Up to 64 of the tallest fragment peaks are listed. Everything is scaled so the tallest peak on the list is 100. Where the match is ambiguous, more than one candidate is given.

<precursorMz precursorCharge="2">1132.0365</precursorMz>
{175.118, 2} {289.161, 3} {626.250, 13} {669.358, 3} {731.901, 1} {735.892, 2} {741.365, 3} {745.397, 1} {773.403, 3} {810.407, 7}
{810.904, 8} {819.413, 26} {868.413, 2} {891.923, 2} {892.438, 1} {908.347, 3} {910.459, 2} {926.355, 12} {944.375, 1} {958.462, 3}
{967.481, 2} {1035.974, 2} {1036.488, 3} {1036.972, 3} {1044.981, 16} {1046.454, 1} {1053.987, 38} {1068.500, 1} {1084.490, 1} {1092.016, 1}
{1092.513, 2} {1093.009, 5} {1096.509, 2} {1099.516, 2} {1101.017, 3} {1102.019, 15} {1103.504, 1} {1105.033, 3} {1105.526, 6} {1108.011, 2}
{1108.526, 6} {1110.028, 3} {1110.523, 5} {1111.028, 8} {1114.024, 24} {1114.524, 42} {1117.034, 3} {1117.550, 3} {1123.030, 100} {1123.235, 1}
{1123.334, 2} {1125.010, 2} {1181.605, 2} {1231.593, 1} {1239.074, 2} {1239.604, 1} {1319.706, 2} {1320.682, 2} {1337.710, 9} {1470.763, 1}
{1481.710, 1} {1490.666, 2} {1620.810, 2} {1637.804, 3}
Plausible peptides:
#1 HSASQDGQDTIRGHPGSSRGGR (0.90)
PTMs: none | Molecular formula: C88H143N37O34 | Monoisotopic mass: 2262.0598 Da | From protein: Filaggrin (FLG, P20930) | Stretches of unproven order: H1-D6, G7-D9, T10-R12, P15-R19
Peaks accounted for: 175.118 (y1) | 289.161 (y3) | 773.403 (y8) | 910.459 (y9) | 967.481 (y10) | 1337.710 (y13) | 669.358 (y13 2+) | 1637.804 (y16) | 819.413 (y16 2+) | 626.250 (b6) | 926.355 (b9) | 1490.666 (b14) | 1044.981 (b21 2+) | 892.438 (y9-H2O) | 1319.706 (y13-H2O) | 1320.682 (y13-NH3) | 1620.810 (y16-NH3) | 810.407 (y16-H2O 2+) | 810.904 (y16-NH3 2+) | 868.413 (y17-NH3 2+) | 908.347 (b9-H2O) | 1035.974 (b21-H2O 2+) | 1123.030 (precursor-H2O 2+)

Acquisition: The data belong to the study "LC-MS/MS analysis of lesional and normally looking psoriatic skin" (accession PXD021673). The origin of the sample is Homo sapiens. Experimental condition: material: healthy skin; clinical group: healthy volunteer. The digest was prepared with trypsin. Recorded with HCD fragmentation (instrument: Q Exactive).